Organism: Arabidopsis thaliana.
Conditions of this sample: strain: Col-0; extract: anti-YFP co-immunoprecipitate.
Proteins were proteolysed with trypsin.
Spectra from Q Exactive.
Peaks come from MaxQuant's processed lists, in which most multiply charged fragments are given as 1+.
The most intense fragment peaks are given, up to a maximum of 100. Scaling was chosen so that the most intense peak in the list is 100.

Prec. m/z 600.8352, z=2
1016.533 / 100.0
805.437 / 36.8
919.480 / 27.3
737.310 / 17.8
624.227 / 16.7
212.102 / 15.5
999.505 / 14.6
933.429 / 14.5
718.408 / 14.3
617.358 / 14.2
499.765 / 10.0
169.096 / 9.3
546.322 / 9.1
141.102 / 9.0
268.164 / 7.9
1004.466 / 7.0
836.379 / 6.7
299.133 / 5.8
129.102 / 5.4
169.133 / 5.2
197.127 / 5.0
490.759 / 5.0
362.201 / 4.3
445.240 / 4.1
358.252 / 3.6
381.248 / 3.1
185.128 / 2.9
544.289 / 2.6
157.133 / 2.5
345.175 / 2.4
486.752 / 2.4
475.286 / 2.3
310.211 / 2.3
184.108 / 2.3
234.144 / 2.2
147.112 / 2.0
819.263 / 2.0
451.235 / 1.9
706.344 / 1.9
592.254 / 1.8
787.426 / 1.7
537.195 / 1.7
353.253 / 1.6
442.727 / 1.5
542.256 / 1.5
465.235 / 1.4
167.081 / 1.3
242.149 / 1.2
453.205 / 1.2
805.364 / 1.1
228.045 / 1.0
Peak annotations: {"147.11": "y1", "234.14": "y2", "362.20": "y3", "475.29": "y4", "546.32": "y5", "617.36": "y6", "718.41": "y7", "805.44": "y8", "919.48": "y9", "1016.53": "y10", "544.29": "y11++", "185.13": "b2", "129.10": "y1-H2O", "345.18": "y3-NH3", "787.43": "y8-H2O", "451.24": "y9-H2O++", "999.51": "y10-NH3", "499.77": "y10-H2O++", "157.13": "a2", "141.10": "int(AP-CO)", "169.10": "int(AP)", "184.11": "int(PN-CO)", "212.10": "int(PN)", "242.15": "int(LQ)", "299.13": "int(PNS)", "542.26": "int(PNSTAA)"}
Call: LAPNSTAALQSK (prob. 0.99)
Calculated mass: 1199.6510 Da
Matched intensity: 72%
Bonds covered: 11 of 11
Observed mass: 1199.656 Da